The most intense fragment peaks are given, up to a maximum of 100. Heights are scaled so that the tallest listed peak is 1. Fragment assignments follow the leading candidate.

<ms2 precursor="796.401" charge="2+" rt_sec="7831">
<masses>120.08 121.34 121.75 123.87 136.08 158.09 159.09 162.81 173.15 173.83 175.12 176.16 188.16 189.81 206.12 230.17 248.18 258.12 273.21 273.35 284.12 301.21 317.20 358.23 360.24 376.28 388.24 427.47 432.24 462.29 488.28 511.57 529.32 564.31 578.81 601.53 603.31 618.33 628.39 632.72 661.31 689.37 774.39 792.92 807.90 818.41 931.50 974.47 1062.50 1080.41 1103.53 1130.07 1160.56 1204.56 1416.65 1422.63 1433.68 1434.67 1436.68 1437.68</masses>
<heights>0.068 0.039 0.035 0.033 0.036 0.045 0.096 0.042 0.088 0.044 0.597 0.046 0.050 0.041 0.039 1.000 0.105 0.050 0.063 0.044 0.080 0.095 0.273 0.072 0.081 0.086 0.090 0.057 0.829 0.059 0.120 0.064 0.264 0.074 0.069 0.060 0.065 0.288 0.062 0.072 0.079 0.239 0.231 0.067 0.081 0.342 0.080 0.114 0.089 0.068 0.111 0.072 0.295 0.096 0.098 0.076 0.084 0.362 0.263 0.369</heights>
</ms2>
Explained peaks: 158.09 is y1-NH3; 159.09 is imm W; 175.12 is y1; 230.17 is whole tag; 258.12 is AW internal; 317.20 is b1; 360.24 is a2; 388.24 is b2; 432.24 is y3; 618.33 is b4; 661.31 is y6; 689.37 is b5; 774.39 is y7; 818.41 is b6; 931.50 is b7; 974.47 is y9; 1160.56 is b10; 1204.56 is y11
Proposed sequence: [TMT6plex]-SATEAELGGDAWR (near certain)
Molecular formula: C65[13C]4H107N18[15N]O24
Theoretical neutral mass: 1590.7841 Da
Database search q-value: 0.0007
From protein: DNA topoisomerase 3-beta-1 (TOP3B, O95985)
Protein positions: 395-407
Observed mass: 1590.787 Da
Order not fixed by the main ion series: T3-E4, G8-D10, A11-W12

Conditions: Sample origin: Homo sapiens. Experimental condition: material: lung tissue; clinical group: never-smoker lung adenocarcinoma without EGFR or ALK alteration; extract: tryptic peptides, high-pH reversed-phase fraction, global proteome; fraction: 13. The digesting enzyme was trypsin. Setup: Q Exactive, HCD.